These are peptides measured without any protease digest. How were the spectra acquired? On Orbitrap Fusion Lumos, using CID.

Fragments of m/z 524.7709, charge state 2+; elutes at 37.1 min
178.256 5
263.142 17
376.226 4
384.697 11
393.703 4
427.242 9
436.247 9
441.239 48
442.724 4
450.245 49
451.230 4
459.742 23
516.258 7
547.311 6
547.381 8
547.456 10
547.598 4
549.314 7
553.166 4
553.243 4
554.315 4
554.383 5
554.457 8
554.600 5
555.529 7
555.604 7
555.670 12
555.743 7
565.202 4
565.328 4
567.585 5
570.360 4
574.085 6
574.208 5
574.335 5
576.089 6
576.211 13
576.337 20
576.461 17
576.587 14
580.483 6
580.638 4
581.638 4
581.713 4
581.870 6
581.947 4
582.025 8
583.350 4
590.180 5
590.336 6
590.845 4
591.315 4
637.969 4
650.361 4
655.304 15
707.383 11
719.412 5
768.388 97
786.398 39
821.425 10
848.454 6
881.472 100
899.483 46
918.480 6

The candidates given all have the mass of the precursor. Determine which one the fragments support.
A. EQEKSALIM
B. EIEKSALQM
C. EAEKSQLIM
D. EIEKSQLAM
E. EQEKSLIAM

Answer: C, EAEKSQLIM.

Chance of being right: 99%
Matched peaks: y2 263.14; y3 376.23; b7-H2O 2+ 384.70; b7 2+ 393.70; b8-H2O 2+ 441.24; b8 2+ 450.25; parent-NH3 2+ 516.26; y5 591.32; b6-H2O 655.30; y6 719.41; b7-H2O 768.39; b7 786.40; y7 848.45; b8-H2O 881.47; b8 899.48